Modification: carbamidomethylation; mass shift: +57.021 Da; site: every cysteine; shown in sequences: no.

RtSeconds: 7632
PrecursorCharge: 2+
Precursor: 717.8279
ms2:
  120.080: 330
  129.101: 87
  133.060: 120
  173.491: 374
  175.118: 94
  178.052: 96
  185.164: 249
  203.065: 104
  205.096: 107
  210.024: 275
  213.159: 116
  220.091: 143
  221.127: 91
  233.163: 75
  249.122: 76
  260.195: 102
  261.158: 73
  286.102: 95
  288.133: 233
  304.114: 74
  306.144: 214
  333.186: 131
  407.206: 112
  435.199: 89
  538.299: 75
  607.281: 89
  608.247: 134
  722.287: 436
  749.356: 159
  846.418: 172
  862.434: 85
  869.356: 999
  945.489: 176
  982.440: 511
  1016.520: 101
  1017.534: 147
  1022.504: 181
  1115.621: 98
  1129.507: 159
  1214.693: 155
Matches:
1) FGTFLFNCDSAR (confident, 99%)
Modifications: only the fixed ones
Molecular formula: C64H91N17O19S
Calculated mass: 1433.6398 Da
Precursor error: +1.0 ppm
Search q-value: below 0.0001
Observed mass: 1433.641 Da
Fragment annotation: y1+ +R = 175.118; y3+ +SA = 333.186; y5+ +CD = 608.247; y6+ +N = 722.287; y7+ +F = 869.356; y8+ +L = 982.440; y9+ +F = 1129.507; b2+ +FG = 205.096; b3+ +T = 306.144; b3-H2O+ = 288.133; b4-H2O+ = 435.199; int. DS = 203.065; int. TF-CO = 221.127; int. FL-CO = 233.163; int. TF = 249.122; int. FL = 261.158; imm. F = 120.080
Further peaks fit a co-eluting peptide: VIEVSHWGNIAVEENVDLK [z=3] - b2+ = 213.159; y2+ = 260.195; y7+ = 846.418; y8+ = 945.489; y9+ = 1016.520; b9+ = 1022.504

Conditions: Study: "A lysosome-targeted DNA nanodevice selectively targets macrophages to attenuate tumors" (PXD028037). Sample from Mus musculus. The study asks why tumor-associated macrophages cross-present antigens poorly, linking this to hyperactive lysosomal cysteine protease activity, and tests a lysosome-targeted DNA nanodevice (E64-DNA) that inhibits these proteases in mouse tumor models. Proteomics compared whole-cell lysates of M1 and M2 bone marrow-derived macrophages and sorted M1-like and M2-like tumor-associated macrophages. Proteins were cut into peptides with trypsin. Instrument: Orbitrap Fusion Lumos, HCD.